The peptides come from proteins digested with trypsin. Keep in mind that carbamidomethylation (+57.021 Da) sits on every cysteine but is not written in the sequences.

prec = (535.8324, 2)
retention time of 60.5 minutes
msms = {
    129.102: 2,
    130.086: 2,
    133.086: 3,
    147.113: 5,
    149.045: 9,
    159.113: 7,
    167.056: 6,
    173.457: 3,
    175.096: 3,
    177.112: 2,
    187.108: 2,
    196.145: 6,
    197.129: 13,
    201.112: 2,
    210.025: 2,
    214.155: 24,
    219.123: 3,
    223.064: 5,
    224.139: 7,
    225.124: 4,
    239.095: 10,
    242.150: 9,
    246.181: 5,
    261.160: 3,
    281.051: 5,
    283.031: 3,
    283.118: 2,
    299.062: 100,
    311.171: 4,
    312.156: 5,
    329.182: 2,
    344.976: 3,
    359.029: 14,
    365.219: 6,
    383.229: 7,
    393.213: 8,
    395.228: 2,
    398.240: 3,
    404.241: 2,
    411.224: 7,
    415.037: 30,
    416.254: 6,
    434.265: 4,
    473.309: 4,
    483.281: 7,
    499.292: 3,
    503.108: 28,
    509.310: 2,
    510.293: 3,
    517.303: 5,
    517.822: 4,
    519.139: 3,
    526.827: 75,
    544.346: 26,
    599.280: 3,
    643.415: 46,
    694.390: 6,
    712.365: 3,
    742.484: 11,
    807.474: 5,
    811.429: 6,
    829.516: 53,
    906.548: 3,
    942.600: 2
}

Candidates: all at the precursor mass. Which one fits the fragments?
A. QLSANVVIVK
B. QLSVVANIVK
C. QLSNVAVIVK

It's B: QLSVVANIVK.

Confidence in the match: confident
Fragment annotation:
  147.113 y1
  246.181 y2
  473.309 y4
  544.346 y5
  643.415 y6
  742.484 y7
  829.516 y8
  942.600 y9
  242.150 b2
  329.182 b3
  129.102 y1-H2O
  130.086 y1-NH3
  224.139 b2-H2O
  225.124 b2-NH3
  311.171 b3-H2O
  312.156 b3-NH3
  411.224 b4-NH3
  509.310 b5-H2O
  510.293 b5-NH3
  694.390 b7-H2O
  807.474 b8-H2O
  906.548 b9-H2O
  214.155 a2
  526.827 precursor-H2O^2
  159.113 internal SV-CO
  187.108 internal SV
  398.240 internal VANI